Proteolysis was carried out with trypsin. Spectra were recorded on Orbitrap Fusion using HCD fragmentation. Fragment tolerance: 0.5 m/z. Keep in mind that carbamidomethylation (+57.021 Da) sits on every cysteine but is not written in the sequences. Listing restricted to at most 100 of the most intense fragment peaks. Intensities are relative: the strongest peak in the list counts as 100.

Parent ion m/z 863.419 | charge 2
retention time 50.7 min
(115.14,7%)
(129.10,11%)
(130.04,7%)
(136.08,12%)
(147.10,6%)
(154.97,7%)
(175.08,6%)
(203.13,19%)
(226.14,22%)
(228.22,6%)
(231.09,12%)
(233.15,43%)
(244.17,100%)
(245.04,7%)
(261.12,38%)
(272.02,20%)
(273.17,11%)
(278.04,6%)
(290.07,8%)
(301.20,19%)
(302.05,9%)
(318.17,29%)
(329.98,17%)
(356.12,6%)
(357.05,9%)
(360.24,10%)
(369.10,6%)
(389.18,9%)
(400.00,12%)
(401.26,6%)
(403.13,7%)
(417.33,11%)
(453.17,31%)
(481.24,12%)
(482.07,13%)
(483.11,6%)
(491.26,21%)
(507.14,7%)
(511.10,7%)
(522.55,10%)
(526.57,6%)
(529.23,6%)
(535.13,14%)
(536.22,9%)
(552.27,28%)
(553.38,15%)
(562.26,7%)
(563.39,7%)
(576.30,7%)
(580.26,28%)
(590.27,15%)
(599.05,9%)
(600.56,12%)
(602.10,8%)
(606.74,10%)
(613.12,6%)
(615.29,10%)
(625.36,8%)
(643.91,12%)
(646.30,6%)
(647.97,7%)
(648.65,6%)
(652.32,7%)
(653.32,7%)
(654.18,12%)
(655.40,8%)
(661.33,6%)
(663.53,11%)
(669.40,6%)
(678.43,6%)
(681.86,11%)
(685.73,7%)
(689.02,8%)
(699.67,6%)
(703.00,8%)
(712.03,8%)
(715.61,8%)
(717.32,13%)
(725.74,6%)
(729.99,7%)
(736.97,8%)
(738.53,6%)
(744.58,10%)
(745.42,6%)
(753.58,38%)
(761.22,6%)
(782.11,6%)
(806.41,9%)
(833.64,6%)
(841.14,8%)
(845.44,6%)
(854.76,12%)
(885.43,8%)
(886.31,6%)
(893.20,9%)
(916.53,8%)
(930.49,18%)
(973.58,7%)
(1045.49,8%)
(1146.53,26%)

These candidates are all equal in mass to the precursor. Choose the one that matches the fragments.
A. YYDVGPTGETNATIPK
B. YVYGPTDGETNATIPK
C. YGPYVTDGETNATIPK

C fits best. How many b and y ions match? 7 for A, 11 for B and 13 for C.

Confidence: 0.99
Assignments:
244.17: y2
753.58: y14²⁺
453.17: a4
318.17: b3
580.26: b5
552.27: a5
1146.53: y11
226.14: y2-H2O
203.13: b2-H2O
930.49: y9
481.24: b4
129.10: y1-H2O
1045.49: y10
290.07: a3
625.36: y6-H2O
562.26: b5-H2O
147.10: y1
529.23: y5